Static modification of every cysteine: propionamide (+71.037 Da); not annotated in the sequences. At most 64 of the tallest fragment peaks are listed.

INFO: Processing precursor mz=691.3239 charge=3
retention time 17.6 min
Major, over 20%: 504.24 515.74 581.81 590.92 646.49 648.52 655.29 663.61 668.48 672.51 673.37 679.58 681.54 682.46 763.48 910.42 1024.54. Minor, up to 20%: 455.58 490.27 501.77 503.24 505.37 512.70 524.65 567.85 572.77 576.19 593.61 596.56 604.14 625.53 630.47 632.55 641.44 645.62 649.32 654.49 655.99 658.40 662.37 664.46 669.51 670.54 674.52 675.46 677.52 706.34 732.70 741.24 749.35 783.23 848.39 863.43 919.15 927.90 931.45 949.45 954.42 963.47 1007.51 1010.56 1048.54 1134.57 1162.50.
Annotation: [(490.27, "y4"), (706.34, "y6 +DT"), (763.48, "y7 +G"), (910.42, "y8 +F"), (1024.54, "y9 +N"), (512.70, "y9^2+"), (848.39, "b7"), (949.45, "b8 +T"), (1048.54, "b9 +V"), (1162.50, "b10 +N"), (581.81, "b10^2+"), (655.29, "b11^2+ +F"), (741.24, "b13^2+ +GD"), (863.43, "b15^2+ +TE(+14.02)"), (927.90, "b16^2+ +E"), (963.47, "b17^2+ +A"), (931.45, "b8-18"), (646.49, "b11-18^2+"), (919.15, "b16-18^2+")]
Sequence: LYHSEAFTVNFGDTE(+14.02)EAK
ID confidence: 0.65
Runners-up: LYHSEAFTVNFGDTEE(+14.02)AK, probability 0.20
Too few site-determining ions to place the modification firmly.
Source protein: Alpha-1-antitrypsin (SERPINA1, P01009); Protein positions: 161-178; Protein's organism: Homo sapiens

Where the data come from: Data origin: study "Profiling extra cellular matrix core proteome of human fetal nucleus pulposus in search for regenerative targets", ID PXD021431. The specimen is from Homo sapiens. Sample conditions: material: nucleus pulposus tissue; extract: total protein (RIPA and 2% SDS), SDS-PAGE pre-fractionated. The digestion used trypsin. MS/MS on LTQ Orbitrap Velos, fragmentation by CID. Fragment tolerance: 0.5 m/z.